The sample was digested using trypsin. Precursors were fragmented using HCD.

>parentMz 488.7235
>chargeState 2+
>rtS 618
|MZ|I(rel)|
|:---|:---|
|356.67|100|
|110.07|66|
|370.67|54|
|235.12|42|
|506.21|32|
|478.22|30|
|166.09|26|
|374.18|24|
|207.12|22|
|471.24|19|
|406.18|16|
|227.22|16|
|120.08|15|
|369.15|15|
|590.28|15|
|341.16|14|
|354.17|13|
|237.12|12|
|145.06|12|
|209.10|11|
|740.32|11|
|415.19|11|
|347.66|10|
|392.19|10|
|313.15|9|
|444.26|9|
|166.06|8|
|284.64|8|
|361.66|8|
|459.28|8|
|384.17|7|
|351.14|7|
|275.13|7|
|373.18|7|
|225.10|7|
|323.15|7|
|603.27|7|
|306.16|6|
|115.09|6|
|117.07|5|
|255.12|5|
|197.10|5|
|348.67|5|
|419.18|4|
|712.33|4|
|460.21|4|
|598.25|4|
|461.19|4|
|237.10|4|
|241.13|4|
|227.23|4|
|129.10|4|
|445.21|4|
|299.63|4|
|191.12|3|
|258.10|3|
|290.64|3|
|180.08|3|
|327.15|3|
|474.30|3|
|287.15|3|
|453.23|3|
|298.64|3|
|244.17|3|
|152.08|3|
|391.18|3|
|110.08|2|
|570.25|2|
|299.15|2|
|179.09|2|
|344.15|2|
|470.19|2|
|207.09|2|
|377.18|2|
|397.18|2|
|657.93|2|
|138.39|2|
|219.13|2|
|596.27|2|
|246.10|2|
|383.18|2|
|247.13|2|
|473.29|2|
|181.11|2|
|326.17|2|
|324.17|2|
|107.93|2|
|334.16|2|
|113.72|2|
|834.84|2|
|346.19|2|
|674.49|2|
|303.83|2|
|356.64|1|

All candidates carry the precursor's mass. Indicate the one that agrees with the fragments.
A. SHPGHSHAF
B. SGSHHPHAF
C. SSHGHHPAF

Option: B; peptide: SGSHHPHAF.

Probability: 0.99
Interpreted peaks:
- 110.07: immonium H
- 117.07: a(2)
- 120.08: immonium F
- 145.06: b(2)
- 166.09: y(1)
- 237.12: y(2)
- 306.16: internal PHA
- 341.16: a(4)
- 351.14: b(4)-18
- 361.66: b(7)-18^2
- 369.15: b(4)
- 370.67: b(7)^2
- 373.18: y(6)^2
- 374.18: y(3)
- 397.18: b(8)-18^2
- 406.18: b(8)^2
- 419.18: internal GSHH
- 445.21: y(8)^2
- 453.23: y(4)-18
- 471.24: y(4)
- 478.22: a(5)
- 506.21: b(5)
- 603.27: b(6)
- 712.33: a(7)
- 740.32: b(7)